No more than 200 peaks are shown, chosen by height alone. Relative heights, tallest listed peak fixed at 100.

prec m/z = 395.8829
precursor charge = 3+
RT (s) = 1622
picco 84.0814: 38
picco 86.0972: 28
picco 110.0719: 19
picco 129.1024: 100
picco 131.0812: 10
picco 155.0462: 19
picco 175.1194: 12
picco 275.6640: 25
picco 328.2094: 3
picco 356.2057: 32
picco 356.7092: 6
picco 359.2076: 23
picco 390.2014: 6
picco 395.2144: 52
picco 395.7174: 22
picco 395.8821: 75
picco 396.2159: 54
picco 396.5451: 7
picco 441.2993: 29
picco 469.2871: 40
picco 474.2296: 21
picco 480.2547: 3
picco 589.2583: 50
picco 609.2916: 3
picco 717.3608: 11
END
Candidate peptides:
* RQALKDDSPR - 99%
Modifications: none
Elemental formula: C48H84N18O17
Calculated mass: 1184.6262 Da
Mass error: +0.6 ppm
Intensity explained: 57%
Protein: HTH-type transcriptional regulator BetI (betI, A0A140FWS5)
Residues: 76-85
Species: Pseudomonas putida
Fragment annotation:
175.12	y1
359.21	y3
474.23	y4
589.26	y5
717.36	y6
356.21	b3
469.29	b4
328.21	a3
390.20	prec-NH3 3+
395.88	prec 3+
84.08	imm. K-NH3
86.10	imm. L/I
396.22	prec 3+ isotope

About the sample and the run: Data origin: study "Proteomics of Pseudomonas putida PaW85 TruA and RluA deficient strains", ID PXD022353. In terms of species, the sample is from Pseudomonas putida KT2440. Recorded for this sample: strain: PaW85 (KT2440 isogenic); material: whole cells; genotype: truA deletion; medium: M9 glucose + casamino acids; time: mid-log phase. The digesting enzyme was trypsin. Acquisition was done on LTQ Orbitrap XL.